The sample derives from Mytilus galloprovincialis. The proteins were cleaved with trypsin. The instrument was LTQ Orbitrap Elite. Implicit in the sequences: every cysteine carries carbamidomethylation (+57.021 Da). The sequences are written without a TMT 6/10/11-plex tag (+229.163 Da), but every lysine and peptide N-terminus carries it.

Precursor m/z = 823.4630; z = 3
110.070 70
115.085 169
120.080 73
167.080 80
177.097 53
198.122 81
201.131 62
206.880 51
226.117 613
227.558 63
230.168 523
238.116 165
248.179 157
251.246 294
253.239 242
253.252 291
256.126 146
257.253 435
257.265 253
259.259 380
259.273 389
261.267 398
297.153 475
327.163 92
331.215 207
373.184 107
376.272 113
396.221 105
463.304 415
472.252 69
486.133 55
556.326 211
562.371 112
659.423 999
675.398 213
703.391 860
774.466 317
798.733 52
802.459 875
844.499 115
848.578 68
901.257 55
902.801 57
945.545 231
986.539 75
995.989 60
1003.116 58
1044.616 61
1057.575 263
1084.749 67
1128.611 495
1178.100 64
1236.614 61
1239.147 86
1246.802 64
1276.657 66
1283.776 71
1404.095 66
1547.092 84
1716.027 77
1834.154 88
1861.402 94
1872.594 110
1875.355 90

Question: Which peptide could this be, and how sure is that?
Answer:
1) TPQFVPSAAPQAVTGQPVSK [99%]

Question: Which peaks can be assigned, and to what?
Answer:
120.080 → imm F
230.168 → cleaved tag
238.116 → int(PSA-H2O)
256.126 → int(PSA)
297.153 → int(APQ)
327.163 → int(PSAA)
331.215 → b1
373.184 → int(PQF)
376.272 → y1
396.221 → int(PQAV)
463.304 → y2
472.252 → int(PQFV)
556.326 → b3
562.371 → y3
659.423 → y4
675.398 → a4
703.391 → b4
774.466 → a5
802.459 → b5
844.499 → y6
945.545 → y7
986.539 → b7
1044.616 → y8
1057.575 → b8
1128.611 → b9

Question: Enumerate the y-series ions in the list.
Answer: y1, y2, y3, y4, y6, y7 and y8.

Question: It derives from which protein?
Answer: protein-tyrosine-phosphatase (MGAL_10B075682, A0A8B6HHH4), residues 522 to 541.